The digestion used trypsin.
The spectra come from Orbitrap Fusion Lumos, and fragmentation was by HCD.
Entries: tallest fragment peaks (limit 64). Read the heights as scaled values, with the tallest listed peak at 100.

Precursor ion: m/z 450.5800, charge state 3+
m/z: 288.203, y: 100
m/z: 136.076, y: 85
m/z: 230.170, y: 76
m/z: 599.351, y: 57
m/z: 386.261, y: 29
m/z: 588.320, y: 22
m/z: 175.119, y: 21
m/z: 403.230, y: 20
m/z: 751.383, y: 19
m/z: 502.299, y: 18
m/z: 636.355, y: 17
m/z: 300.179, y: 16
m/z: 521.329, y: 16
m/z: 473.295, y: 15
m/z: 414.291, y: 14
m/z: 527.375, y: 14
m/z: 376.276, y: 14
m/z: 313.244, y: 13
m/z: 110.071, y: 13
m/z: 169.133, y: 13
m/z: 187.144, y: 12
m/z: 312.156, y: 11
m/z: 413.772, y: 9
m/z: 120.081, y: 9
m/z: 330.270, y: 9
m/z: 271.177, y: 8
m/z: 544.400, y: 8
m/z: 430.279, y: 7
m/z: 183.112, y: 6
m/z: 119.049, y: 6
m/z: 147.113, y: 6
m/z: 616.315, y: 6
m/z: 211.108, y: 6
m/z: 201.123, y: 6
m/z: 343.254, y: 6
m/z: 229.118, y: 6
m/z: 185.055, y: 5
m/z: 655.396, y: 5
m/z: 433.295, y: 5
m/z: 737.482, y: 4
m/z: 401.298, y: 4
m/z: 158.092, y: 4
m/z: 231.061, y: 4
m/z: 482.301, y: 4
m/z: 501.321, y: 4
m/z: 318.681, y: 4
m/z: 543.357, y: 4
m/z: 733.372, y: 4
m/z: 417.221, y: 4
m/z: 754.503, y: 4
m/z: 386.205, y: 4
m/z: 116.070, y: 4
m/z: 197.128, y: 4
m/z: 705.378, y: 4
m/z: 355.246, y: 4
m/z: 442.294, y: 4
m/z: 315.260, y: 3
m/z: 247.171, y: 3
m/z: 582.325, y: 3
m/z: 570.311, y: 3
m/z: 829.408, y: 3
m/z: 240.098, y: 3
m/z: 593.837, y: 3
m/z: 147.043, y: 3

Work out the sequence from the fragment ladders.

For the precursor at m/z 450.5800 in charge state 3+, the neutral mass is 1348.718 Da.

With water plus a proton (19.018) as the starting point, the y ladder from the C-terminus reads:
y1 175.119: +156.101 = R
y2 288.203: +113.084 = L/I
y3 403.230: +115.027 = D
y4 502.299: +99.069 = V
y5 599.351: +97.052 = P
y7 829.408: +230.057 = possibly D + D
MH+ exceeds the last y ion by 520.32, corresponding to possibly K(+229.16) + Y (order not shown)

b series read N-terminus first; origin at a proton (1.007):
b2 521.329: +520.322 = possibly K(+229.16) + Y (order not shown)
b3 636.355: +115.026 = D
b4 751.383: +115.028 = D

Together the steps give {520.322}DDPVDLR, with each open stretch written as its mass. Leu and Ile weigh the same, so both are written L.

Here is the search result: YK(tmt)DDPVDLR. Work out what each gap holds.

The gap of 520.322 is YK(tmt), calculated 520.321.
Peptide mass: 1348.719 Da (calculated).

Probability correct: 99%
Peak annotations:
| m/z | ion |
|---|---|
| 288.203 | y2 |
| 136.076 | immonium Y |
| 230.170 | cleaved tag |
| 599.351 | y5 |
| 588.320 | internal K(tmt)DD |
| 175.119 | y1 |
| 403.230 | y3 |
| 751.383 | b4 |
| 502.299 | y4 |
| 636.355 | b3 |
| 300.179 | y5²⁺ |
| 521.329 | b2 |
| 473.295 | internal K(tmt)D |
| 169.133 | internal PV-CO |
| 312.156 | internal DPV |
| 271.177 | y2-NH3 |
| 201.123 | internal DL-CO |
| 229.118 | internal DL |
| 158.092 | y1-NH3 |
| 231.061 | internal DD |
| 318.681 | b3²⁺ |
| 733.372 | b4-H2O |
| 386.205 | y3-NH3 |
| 197.128 | internal PV |
| 582.325 | y5-NH3 |
| 829.408 | y7 |
| 593.837 | y8²⁺ |